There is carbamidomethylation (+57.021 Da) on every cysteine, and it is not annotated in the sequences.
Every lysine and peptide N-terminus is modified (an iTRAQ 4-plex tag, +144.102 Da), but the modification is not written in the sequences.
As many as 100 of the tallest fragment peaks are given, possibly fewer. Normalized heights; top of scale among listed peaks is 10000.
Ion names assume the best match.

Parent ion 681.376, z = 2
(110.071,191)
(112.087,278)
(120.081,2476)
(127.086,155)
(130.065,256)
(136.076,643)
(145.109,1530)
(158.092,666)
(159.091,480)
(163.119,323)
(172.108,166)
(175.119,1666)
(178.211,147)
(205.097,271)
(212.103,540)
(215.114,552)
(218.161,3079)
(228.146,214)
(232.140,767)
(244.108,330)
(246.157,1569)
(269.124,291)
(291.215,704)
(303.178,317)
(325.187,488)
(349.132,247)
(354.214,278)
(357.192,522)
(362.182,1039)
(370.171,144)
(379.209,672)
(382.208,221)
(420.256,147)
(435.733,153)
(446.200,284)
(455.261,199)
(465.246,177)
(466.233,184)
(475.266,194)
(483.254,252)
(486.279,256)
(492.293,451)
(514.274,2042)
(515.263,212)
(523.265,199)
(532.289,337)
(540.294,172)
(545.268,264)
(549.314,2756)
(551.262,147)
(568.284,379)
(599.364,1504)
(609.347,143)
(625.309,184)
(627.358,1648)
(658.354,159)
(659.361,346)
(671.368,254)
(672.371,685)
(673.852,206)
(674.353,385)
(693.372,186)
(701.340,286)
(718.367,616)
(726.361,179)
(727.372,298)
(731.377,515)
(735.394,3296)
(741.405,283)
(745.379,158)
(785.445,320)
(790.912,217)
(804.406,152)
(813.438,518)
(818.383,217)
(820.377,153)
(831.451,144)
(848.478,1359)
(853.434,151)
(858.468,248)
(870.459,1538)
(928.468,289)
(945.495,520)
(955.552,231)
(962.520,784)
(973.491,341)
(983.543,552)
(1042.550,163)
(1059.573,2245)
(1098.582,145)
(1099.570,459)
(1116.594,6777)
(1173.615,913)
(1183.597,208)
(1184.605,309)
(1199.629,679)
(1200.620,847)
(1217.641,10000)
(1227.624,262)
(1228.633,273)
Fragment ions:
mz,ion
175.119,y1 +R
232.140,y2 +G
379.209,y3 +F
492.293,y4 +L
549.314,y5 +G
735.394,y6 +W
848.478,y7 +L
962.520,y8 +N
1059.573,y9 +P
1116.594,y10 +G
246.157,b1 +T
303.178,b2 +G
514.274,b4 +PN
627.358,b5 +L
813.438,b6 +W
870.459,b7 +G
983.543,b8 +L
158.092,y1-NH3
215.114,y2-NH3
362.182,y3-NH3
475.266,y4-NH3
532.289,y5-NH3
718.367,y6-NH3
831.451,y7-NH3
945.495,y8-NH3
1042.550,y9-NH3
1099.570,y10-NH3
609.347,b5-H2O
853.434,b7-NH3
218.161,a1
486.279,a4
599.364,a5
785.445,a6
955.552,a8
672.371,precursor-H2O(2+)
205.097,int FG
212.103,int PN
244.108,int WG
269.124,int GPN
325.187,int PNL
357.192,int LWG
382.208,int GPNL
568.284,int PNLWG
112.087,immonium R-NH3
120.081,immonium F
159.091,immonium W
145.109,tag ion
Proposed peptide: TGPNLWGLFGR 99%
Formula: C61[13C]3H96N17[15N]O15; Theoretical neutral mass: 1360.7374 Da; Protein match: Cytochrome c, testis-specific (Cyct, P00015); Location: 29-39

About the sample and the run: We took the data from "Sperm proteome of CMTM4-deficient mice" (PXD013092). This one is from Mus musculus. Experimental condition: material: sperm; itraq mix: Cmtm4 knockout and wild type. Proteins were digested with trypsin. MS instrument: Q Exactive.